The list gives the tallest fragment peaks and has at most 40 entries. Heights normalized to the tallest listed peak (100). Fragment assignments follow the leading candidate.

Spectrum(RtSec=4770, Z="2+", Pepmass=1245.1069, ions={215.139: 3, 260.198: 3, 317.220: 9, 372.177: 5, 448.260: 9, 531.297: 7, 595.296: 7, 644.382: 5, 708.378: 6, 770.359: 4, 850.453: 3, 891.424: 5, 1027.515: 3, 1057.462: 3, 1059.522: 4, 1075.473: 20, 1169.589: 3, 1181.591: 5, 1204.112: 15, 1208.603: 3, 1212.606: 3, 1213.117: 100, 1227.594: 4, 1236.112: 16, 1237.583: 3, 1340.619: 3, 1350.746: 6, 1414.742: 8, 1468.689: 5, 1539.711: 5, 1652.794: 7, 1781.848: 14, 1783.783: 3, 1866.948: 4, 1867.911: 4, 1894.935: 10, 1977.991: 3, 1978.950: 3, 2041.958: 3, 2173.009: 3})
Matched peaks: {"y2 +LK": 260.198, "y3 +G": 317.220, "y4 +M": 448.260, "y5 +M(ox)": 595.296, "y6 +I": 708.378, "y13": 1414.742, "y15^2 +ER": 850.453, "y19^2": 1059.522, "b3 +EIE": 372.177, "b9": 1075.473, "b12 +PPA": 1340.619, "b13 +Q": 1468.689, "b14 +A": 1539.711, "b14^2": 770.359, "b15 +L": 1652.794, "b16 +E": 1781.848, "b16^2": 891.424, "b17 +I": 1894.935, "b18 +M(ox)": 2041.958, "b19 +M": 2173.009, "y5-CH4SO": 531.297, "y6-CH4SO": 644.382, "y13-CH4SO": 1350.746, "b9-H2O": 1057.462, "a2": 215.139, "p-CH4SO^2": 1213.117, "p-H2O^2": 1236.112}
Possible peptides:
- EIEMASEERPPAQALEIM(ox)MGLK (0.98)
Elemental formula: C105H177N27O36S3 | Precursor mass error: -0.8 ppm | Matched intensity: 83% | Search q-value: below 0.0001 | Organism: Homo sapiens | Observed mass: 2488.199 Da | Order not shown by the fragments: E1-E3, M4-E7, E8-R9, P10-A12, L21-K22

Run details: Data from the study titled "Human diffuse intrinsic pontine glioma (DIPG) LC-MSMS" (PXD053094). Sample: Homo sapiens. Experimental condition: material: anti-Flag immunoprecipitate from whole-cell lysate; extract: Flag affinity pull-down, SDS-PAGE gel bands. The proteins were cleaved with trypsin. Spectra were recorded on Q Exactive HF using HCD fragmentation.